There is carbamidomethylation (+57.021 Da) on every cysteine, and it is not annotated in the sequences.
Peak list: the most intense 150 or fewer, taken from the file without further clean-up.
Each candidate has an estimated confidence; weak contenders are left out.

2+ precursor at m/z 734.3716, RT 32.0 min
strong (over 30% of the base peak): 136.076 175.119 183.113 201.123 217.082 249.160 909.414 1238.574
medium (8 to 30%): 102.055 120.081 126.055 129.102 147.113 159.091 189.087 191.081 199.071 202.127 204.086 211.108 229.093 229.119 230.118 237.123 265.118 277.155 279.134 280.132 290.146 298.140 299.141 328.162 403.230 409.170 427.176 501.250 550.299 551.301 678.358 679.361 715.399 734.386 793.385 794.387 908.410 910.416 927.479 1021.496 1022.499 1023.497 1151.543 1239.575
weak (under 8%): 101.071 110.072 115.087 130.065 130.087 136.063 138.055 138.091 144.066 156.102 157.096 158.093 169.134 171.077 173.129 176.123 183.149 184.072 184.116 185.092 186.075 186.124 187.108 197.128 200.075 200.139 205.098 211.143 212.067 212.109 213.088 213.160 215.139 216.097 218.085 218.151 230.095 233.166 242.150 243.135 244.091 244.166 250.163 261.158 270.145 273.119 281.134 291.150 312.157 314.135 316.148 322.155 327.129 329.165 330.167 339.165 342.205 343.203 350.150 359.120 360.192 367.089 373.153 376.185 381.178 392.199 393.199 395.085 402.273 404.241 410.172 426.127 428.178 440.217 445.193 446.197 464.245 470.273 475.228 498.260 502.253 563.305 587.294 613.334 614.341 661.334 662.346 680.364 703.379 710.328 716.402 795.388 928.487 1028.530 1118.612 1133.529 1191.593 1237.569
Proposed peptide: IYYTPDPSELAAK
Reliability: 0.99
Molecular formula: C68H102N14O22
Calculated mass: 1466.7293 Da
Matched intensity: 27%
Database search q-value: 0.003
Protein: Fatty acid synthase subunit alpha (FAS2, P19097)
Position in protein: 88-100
Protein's organism: Saccharomyces cerevisiae
Observed mass: 1466.729 Da
Peptide ends: one end was not made by the enzyme
Order taken from the database: I1-Y2, P5-D6, P7-E9, L10-A11
Fragment ions:
- 102.055: imm. E
- 129.102: y1-H2O
- 130.087: y1-NH3
- 136.076: imm. Y
- 147.113: y1
- 200.139: y2-H2O
- 201.123: y2-NH3
- 202.127: y2-NH3 13C
- 218.151: y2
- 249.160: a2
- 250.163: a2 13C
- 277.155: b2
- 312.157: int(SEL-H2O)
- 314.135: int(TPD)
- 330.167: int(SEL)
- 402.273: y4
- 440.217: b3
- 464.245: y9++
- 587.294: y11-H2O++
- 715.399: y7
- 716.402: y7 13C
- 927.479: y9
- 928.487: y9 13C
- 1028.530: y10
- 1191.593: y11

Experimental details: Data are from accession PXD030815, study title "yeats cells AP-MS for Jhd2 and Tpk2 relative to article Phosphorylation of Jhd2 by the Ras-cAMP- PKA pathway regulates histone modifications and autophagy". In terms of species, the sample is from Saccharomyces cerevisiae. Experimental condition: material: affinity-purified protein complexes from cell lysate; medium: YPD rich medium; time: grown to OD600 1.0; extract: anti-FLAG or IgG bead affinity purification, on-bead trypsin digest. The peptides come from proteins digested with trypsin. MS/MS on Q Exactive HF, fragmentation by HCD.